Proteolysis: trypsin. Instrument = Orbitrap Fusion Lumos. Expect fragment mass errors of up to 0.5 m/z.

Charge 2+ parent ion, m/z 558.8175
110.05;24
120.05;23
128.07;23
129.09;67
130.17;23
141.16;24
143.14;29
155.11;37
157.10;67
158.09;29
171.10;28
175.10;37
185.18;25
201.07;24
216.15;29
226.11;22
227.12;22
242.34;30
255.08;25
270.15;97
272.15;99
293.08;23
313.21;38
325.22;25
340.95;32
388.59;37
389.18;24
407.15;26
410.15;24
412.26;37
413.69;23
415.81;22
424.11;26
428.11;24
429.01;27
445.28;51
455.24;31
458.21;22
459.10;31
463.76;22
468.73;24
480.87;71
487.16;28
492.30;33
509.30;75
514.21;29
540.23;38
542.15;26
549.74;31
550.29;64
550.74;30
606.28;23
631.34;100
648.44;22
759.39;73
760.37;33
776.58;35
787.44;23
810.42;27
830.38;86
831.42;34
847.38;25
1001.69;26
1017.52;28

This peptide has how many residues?
10 residues.

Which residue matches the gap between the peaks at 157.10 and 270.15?
For a gap of 113.05, the match is leucine or isoleucine (L/I), with residue mass 113.08.

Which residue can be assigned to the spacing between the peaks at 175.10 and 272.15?
Gap 97.05: proline (P), residue mass 97.05.

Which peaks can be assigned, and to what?
m/z 175.10: y1+ +R
m/z 272.15: y2+ +P
m/z 428.11: y3+ +R
m/z 648.44: y5+ +GY
m/z 776.58: y6+ +Q
m/z 388.59: y6++
m/z 847.38: y7+ +A
m/z 424.11: y7++
m/z 480.87: y8++ +L
m/z 1017.52: y9+ +G
m/z 509.30: y9++
m/z 157.10: b2+ +VG
m/z 270.15: b3+ +L
m/z 255.08: y2-NH3+
m/z 410.15: y3-H2O+
m/z 129.09: a2+
m/z 313.21: a4+
m/z 549.74: p-H2O++

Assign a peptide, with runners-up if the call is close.
VGLAQGYRPR
Reliability: very high, 99%

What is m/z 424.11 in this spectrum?
Ion: y7++. m/z: 424.11. Corresponds to the last 7 residues (AQGYRPR), charge 2+.

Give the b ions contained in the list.
b2 and b3.